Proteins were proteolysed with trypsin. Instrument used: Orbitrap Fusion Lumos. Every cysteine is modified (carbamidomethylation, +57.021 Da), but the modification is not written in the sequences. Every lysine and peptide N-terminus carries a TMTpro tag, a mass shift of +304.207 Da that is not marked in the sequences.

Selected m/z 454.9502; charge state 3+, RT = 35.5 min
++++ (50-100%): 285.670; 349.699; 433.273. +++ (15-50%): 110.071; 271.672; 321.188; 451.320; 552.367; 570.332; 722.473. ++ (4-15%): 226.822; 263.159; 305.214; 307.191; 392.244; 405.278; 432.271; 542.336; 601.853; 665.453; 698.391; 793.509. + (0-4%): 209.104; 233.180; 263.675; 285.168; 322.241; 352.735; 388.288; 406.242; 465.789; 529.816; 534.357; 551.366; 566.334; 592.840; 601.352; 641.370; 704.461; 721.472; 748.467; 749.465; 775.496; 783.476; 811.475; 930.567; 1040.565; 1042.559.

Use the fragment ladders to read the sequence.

With m/z 454.9502 and charge 3+, the precursor has a neutral mass of 1361.829 Da.

y series (read from the C-terminus; start 19.018, water plus a proton):
y1 451.320: +432.302 = K(+304.21)
y2 552.367: +101.047 = T
y3 665.453: +113.086 = L/I
y4 722.473: +57.020 = G
y5 793.509: +71.036 = A
y6 930.567: +137.058 = H
Spacing between the final y ion and MH+: 432.27 = Q with the terminal +304.21

We read the b series from the N-terminus, starting from a proton (1.007):
b1 433.273: +432.266 = Q with the terminal +304.21
b2 570.332: +137.059 = H
b3 641.370: +71.038 = A
b4 698.391: +57.021 = G
b5 811.475: +113.084 = L/I
Gap from the last b ion to MH+ - H2O: 533.35 = a mass that would fit K(+304.21) + T

Match: QHAGLTK, calculated mass 1361.828 Da. Telling L from I takes more than these masses.

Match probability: 0.99
Fragment ions: immonium H at 110.071, int(HA) at 209.104, b2^2 at 285.670, tag ion at 305.214, b3^2 at 321.188, b4^2 at 349.699, y4-H2O^2 at 352.735, a1 at 405.278, b5^2 at 406.242, b1 at 433.273, y1 at 451.320, y6^2 at 465.789, y2-H2O at 534.357, a2 at 542.336, y2 at 552.367, b2 at 570.332, b3 at 641.370, y3 at 665.453, b4 at 698.391, y4-H2O at 704.461, y4 at 722.473, y5-H2O at 775.496, a5 at 783.476, y5 at 793.509, b5 at 811.475, y6 at 930.567